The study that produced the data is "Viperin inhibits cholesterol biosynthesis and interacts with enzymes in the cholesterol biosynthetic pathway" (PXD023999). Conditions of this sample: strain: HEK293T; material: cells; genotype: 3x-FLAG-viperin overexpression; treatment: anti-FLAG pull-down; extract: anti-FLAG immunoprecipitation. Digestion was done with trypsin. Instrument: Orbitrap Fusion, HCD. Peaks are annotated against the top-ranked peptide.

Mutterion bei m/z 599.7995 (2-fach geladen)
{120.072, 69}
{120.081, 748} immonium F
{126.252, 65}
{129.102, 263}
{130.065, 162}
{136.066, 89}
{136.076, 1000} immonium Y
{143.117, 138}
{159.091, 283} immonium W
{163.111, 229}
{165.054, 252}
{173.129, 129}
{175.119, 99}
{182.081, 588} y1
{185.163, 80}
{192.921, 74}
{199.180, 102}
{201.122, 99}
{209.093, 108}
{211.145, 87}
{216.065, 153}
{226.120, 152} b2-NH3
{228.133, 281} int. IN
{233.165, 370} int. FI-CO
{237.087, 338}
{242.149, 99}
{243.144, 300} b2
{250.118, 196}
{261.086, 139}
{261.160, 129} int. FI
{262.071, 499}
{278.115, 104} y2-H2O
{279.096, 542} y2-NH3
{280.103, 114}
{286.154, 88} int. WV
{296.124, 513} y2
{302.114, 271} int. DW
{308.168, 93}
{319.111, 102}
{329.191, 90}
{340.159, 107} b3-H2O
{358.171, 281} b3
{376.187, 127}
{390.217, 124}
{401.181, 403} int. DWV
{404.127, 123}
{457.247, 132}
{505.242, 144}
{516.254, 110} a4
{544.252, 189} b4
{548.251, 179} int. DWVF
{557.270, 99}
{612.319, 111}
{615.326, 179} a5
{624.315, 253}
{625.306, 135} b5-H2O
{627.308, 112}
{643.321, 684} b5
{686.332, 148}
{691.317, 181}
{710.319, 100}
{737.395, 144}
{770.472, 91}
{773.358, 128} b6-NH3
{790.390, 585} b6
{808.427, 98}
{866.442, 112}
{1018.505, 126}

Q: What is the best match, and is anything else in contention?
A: NKDWVFINY, very strong, 99%

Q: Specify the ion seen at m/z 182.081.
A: The identity of the m/z 182.081 peak is y1: the last residue (Y), charge 1+.

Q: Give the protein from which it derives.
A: Serine/threonine-protein kinase 38 (STK38, Q15208), residues 435 to 443.

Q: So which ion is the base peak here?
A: The m/z 136.076 peak is immonium Y, meaning the immonium ion of tyrosine.

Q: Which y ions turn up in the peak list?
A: y1 and y2.